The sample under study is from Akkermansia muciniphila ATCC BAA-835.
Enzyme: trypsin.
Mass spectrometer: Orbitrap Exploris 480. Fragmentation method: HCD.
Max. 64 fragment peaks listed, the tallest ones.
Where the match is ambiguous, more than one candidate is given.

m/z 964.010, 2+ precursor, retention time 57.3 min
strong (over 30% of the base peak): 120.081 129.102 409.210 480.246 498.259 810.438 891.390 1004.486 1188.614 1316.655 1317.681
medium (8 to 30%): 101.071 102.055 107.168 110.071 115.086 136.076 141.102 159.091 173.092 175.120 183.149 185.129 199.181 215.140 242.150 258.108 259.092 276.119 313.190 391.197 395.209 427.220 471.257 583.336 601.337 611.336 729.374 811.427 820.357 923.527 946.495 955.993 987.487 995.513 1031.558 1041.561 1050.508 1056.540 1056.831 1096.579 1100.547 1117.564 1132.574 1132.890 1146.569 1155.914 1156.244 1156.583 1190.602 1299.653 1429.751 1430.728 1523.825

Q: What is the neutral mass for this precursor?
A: From (m/z − 1.00728) × 2 we get 1926.005 Da.

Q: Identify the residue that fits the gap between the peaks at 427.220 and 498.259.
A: Gap 71.039: alanine (A), residue mass 71.037.

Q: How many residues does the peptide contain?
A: The peptide is 17 residues long.

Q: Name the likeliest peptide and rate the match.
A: {"[Gln->pyro-Glu]-QLTTAIQAIIARMEQQE": "strong, 90%"}

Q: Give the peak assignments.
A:
101.071 Imm-Q
102.055 Imm-E
173.092 internal-TA
185.129 internal-AI
215.140 internal-LT
242.150 internal-IQ
258.108 y2-H2O+
259.092 y2-NH3+
276.119 y2+
313.190 internal-AIQ
409.210 b4-H2O+
427.220 b4+
480.246 b5-H2O+
498.259 b5+
611.336 b6+
810.438 b8+
820.357 y6+
891.390 y7+
923.527 b9+
1004.486 y8+
1100.547 y9-NH3+
1117.564 y9+
1188.614 y10+
1299.653 y11-NH3+
1316.655 y11+
1429.751 y12+
1523.825 b14+